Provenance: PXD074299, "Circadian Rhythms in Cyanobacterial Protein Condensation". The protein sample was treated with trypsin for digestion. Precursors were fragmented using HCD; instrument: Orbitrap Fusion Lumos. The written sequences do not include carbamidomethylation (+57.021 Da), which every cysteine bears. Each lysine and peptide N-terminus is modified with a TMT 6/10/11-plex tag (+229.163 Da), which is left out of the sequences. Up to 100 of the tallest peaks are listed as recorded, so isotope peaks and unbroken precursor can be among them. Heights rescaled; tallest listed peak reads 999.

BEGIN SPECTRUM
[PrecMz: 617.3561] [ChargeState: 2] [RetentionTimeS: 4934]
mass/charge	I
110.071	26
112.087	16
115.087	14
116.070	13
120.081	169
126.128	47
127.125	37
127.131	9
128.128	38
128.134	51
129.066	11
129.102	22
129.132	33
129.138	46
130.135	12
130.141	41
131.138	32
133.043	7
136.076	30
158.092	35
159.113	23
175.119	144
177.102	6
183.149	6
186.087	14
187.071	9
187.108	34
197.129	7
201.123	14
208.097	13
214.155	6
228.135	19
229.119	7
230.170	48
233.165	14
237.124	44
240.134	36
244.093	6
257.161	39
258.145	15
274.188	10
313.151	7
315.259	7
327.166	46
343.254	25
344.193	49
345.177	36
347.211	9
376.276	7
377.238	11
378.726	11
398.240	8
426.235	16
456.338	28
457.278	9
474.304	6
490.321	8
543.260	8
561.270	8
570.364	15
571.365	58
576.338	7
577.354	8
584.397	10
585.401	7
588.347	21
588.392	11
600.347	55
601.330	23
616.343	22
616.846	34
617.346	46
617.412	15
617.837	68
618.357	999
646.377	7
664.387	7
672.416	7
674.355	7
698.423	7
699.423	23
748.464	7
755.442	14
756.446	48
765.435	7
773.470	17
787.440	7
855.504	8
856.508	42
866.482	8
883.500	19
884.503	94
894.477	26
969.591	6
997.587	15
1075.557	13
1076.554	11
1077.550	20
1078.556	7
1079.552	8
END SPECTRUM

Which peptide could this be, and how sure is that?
{"LIDQGQIFA": 0.99}

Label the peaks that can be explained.
120.081 = imm F | 126.128 = reporter | 127.125 = reporter | 127.131 = reporter | 128.128 = reporter | 128.134 = reporter | 129.132 = reporter | 129.138 = reporter | 130.135 = reporter | 130.141 = reporter | 131.138 = reporter | 230.170 = whole tag | 237.124 = y2 | 315.259 = a1 | 343.254 = b1 | 456.338 = b2 | 571.365 = b3 | 617.346 = parent^2 | 617.837 = parent^2 iso1 | 699.423 = b4 | 756.446 = b5 | 856.508 = a6 | 884.503 = b6 | 969.591 = a7 | 997.587 = b7